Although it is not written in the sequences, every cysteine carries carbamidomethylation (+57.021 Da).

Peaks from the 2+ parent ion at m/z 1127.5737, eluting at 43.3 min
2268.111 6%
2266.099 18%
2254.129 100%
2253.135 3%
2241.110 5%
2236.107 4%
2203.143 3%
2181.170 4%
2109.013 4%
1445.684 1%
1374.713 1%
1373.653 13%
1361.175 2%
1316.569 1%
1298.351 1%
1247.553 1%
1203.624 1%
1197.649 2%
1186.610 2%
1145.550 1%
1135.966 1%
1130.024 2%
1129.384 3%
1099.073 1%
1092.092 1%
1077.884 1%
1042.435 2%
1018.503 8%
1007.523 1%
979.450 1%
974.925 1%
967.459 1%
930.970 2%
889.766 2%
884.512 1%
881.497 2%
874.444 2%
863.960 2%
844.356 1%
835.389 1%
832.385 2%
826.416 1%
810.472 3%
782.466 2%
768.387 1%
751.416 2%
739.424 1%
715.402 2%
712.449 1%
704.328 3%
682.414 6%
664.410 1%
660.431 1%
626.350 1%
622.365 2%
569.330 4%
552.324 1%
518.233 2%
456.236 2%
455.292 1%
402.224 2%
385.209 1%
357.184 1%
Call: AGLVDIIGAAGEQNIQGEDQQK - very likely
PTMs: none | Monoisotopic mass: 2253.1237 Da | Precursor mass error: +4.1 ppm | Cleavages seen: 7 of 21 | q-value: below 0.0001
Identified fragments: 569.33 is b6+ | 664.41 is b7-H2O+ | 682.41 is b7+ | 704.33 is y6+ | 739.42 is b8+ | 810.47 is b9+ | 832.39 is y7+ | 881.50 is b10+ | 1373.65 is y12+ | 2109.01 is y20-NH3+ | 2254.13 is prec+

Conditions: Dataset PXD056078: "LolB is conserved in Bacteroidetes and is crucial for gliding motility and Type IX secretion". Sample species: Flavobacterium johnsoniae. Protein digestion was performed with trypsin. The spectra were recorded on timsTOF Pro.